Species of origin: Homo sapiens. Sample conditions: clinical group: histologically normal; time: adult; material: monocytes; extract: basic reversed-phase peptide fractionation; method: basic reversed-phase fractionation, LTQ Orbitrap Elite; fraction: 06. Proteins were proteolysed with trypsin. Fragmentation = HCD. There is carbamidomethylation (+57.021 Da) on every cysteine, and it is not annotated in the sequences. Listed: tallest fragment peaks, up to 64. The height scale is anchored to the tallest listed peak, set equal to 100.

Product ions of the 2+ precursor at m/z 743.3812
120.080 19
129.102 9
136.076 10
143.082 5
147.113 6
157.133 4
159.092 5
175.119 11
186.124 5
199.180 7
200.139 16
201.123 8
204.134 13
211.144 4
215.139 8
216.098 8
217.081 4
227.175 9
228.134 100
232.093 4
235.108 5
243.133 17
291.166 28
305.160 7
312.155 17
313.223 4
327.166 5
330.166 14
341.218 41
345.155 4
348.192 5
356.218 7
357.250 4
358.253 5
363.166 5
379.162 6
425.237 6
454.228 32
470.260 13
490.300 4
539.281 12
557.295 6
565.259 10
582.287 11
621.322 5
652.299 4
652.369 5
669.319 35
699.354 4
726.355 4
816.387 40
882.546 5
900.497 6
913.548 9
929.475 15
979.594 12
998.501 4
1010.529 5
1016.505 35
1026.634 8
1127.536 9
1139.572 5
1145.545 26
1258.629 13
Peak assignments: 120.080 F immonium; 129.102 y1-H2O+; 136.076 Y immonium; 147.113 y1+; 186.124 y2-H2O+; 199.180 internal IL-CO; 200.139 a2+; 201.123 internal SL; 204.134 y2+; 215.139 internal LE-CO; 216.098 internal SQ; 217.081 internal ES; 227.175 internal IL; 228.134 b2+; 235.108 internal FS; 243.133 internal LE; 291.166 y3+; 312.155 internal LES-H2O; 313.223 a3+; 330.166 internal LES; 341.218 b3+; 345.155 internal FSQ-H2O; 348.192 internal SLF; 356.218 internal ILE; 363.166 internal FSQ; 379.162 internal SQY; 454.228 y4+; 470.260 b4+; 539.281 b5-H2O+; 557.295 b5+; 565.259 y5-NH3+; 582.287 y5+; 652.299 y6-NH3+; 652.369 b6-H2O+; 669.319 y6+; 816.387 y7+; 929.475 y8+; 998.501 y9-H2O+; 1016.505 y9+; 1127.536 y10-H2O+; 1145.545 y10+; 1258.629 y11+
Suggested sequence: (+43.01)-AILESLFSQYSGK
Estimated probability: 99%
Theoretical neutral mass: 1484.7511 Da
Backbone bonds with an ion: 11 of 12
From protein: Zinc finger ZZ-type and EF-hand domain-containing protein 1 (ZZEF1, O43149)
Residues: 1007-1019
Species: Homo sapiens
Stretches of unproven order: A1-I2